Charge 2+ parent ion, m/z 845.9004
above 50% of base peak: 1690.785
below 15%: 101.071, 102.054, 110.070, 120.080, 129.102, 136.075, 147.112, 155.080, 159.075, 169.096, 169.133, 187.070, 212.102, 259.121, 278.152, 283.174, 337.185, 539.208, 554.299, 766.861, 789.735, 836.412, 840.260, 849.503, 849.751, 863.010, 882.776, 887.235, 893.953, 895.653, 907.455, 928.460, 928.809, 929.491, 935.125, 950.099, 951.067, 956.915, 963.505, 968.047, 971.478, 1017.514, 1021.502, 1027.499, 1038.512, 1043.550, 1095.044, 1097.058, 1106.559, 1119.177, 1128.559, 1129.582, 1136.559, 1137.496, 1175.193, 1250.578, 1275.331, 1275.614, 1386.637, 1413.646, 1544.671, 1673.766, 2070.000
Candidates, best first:
* GTEQFTAMRDLYMK [confident]
Modified residues: none | Precursor mass error: +0.5 ppm | Backbone bonds with an ion: 8 of 13 | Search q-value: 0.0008
Peak identities: y1 147.112, y2 278.152, y4 554.299, y8 1027.499, y9 1128.559, y10 1275.614, y12(2+) 766.861, b2 159.075, b10 1137.496, b11 1250.578, b12 1413.646, b13 1544.671, y1-H2O 129.102, y11-NH3 1386.637, prec 1690.785, imm(Q) 101.071, imm(E) 102.054, imm(F) 120.080, imm(Y) 136.075

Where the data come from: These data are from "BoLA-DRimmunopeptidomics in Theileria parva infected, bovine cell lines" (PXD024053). The sample was sourced from Bos taurus. Peptides analyzed as is, no protease digest.